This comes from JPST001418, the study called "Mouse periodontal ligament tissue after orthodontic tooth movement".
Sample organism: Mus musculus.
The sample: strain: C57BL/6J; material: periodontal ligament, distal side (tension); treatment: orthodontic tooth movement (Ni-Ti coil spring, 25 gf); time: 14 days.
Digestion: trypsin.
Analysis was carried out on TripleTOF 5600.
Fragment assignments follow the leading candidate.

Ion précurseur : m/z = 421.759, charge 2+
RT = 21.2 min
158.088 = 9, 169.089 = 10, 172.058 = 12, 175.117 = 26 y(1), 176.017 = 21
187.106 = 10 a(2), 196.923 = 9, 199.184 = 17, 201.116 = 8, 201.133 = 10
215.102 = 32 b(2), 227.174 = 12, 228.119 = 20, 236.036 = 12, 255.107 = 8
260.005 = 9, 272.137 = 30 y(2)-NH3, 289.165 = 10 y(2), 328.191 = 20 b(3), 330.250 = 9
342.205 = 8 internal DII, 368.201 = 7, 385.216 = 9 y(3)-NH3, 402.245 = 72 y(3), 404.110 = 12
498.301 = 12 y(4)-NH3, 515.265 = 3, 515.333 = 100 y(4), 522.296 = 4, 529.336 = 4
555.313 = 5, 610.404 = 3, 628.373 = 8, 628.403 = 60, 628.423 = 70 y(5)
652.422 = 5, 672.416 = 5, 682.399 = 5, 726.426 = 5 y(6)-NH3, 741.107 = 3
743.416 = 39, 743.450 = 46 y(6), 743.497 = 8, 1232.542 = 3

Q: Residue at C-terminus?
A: Residue: arginine (R).

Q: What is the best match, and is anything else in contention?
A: VDIILNR [near certain, 99%]

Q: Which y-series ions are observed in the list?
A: y1, y2, y3, y4, y5 and y6.